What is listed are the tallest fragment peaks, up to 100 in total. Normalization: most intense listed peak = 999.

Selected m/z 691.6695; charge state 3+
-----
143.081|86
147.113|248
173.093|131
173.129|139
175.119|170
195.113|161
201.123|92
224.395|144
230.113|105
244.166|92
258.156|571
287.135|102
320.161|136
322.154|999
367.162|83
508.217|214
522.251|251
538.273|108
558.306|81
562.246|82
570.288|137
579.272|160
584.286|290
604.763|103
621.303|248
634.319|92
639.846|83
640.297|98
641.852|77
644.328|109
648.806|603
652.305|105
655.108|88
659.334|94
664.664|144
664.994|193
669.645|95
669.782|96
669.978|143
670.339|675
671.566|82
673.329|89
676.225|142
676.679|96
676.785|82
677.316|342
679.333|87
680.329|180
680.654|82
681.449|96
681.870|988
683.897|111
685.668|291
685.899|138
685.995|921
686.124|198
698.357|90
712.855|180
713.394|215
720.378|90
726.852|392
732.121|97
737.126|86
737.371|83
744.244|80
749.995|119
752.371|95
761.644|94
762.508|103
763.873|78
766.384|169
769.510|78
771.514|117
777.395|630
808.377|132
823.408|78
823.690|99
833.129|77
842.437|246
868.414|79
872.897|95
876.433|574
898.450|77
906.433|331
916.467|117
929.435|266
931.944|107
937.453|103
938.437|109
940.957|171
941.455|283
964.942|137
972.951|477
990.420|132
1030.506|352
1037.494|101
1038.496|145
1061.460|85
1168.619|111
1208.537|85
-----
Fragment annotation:
322.154,y2
685.995,p-NH3+++
670.339,p-CH4SO+++
777.395,y7
648.806,b11++
876.433,b16++
258.156,y2-CH4SO
972.951,y17++
726.852,b13++
1030.506,b9
677.316,b12++
906.433,y8
685.668,p-H2O+++
584.286,b10++
941.455,y17-CH4SO++ isotope
929.435,y16++
522.251,y9++
621.303,y5
842.437,y8-CH4SO
713.394,y7-CH4SO
508.217,y4
940.957,y17-CH4SO++
175.119,y1
579.272,y10++
173.129,int(SL-CO)
808.377,y14++
916.467,b8
640.297,b11-NH3++
872.897,y15++
201.123,int(SL)
720.378,y6
679.333,y12++
898.450,b8-H2O
Rank 1: KSLEEETVNHEGVLADM[Oxidation]R, probability 99%
Theoretical neutral mass: 2071.9844 Da
Explained intensity: 56%
Cleavages seen: 14 of 17
Stretches of unproven order: T7-V8, A15-D16

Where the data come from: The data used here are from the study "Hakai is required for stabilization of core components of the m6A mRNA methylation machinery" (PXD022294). The biological material was derived from Drosophila melanogaster. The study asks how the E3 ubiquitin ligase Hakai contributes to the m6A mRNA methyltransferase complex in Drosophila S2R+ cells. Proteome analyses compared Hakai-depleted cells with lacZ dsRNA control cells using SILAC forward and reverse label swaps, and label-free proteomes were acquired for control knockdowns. Sample details: strain: S2R+; material: cells; genotype: control knockdown (lacZ dsRNA). Cleaved with trypsin. Fragmentation: HCD; instrument: Q Exactive Plus.